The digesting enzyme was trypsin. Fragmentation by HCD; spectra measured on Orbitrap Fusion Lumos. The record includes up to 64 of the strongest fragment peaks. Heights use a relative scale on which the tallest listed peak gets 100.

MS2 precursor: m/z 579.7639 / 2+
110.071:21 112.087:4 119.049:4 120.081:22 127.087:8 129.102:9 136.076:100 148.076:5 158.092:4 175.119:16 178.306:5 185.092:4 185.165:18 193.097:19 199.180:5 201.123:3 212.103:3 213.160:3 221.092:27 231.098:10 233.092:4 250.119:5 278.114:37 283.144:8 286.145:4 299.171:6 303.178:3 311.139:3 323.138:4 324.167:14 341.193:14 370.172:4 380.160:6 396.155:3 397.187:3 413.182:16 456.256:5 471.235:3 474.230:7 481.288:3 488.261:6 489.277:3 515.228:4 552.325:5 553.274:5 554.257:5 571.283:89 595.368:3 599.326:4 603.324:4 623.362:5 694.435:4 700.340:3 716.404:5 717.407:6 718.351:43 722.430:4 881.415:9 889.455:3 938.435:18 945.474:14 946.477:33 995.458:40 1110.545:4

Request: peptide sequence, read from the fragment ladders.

The 2+ precursor at m/z 579.7639 corresponds to a neutral mass of 1157.513 Da.

y ladder, starting at 19.018 for water plus a proton, read from the C-terminus:
y2 231.098: +212.080 = maybe D + P; order not shown
y4 474.230: +243.132 = maybe D + K, or R + S; order not shown
y5 571.283: +97.053 = P
y6 718.351: +147.068 = F
y7 881.415: +163.064 = Y
y8 938.435: +57.020 = G
y9 995.458: +57.023 = G
Gap between the last y ion and the whole peptide (MH+): 163.06 = Y

In the b series, reading runs from the N-terminus and begins at a proton (1.007):
b2 221.092: +220.085 = maybe G + Y; order not shown
b3 278.114: +57.022 = G

The steps fix YGGYFP{243.132}{212.080}, where a mass stands for residues that they leave open.

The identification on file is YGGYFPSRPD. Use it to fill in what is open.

243.132 = SR (calculated 243.133)
212.080 = PD (calculated 212.080)
Its calculated mass is 1157.514 Da, and the precursor gives 1157.513.

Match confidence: 99%
Assigned peaks: immonium Y 136.076; y5 571.283; y6 718.351; y9 995.458; b3 278.114; b2 221.092; immonium F 120.081; a2 193.097; y8 938.435; internal PSR 341.193; y2 231.098; y7 881.415; internal YF-CO 283.144; y4 474.230; internal FPSR 488.261; a3 250.119; y5-H2O 553.274; y5-NH3 554.257; y5²⁺ 286.145; internal PS 185.092; immonium R-NH3 112.087; y3-NH3 370.172; internal YF 311.139; y6-H2O 700.340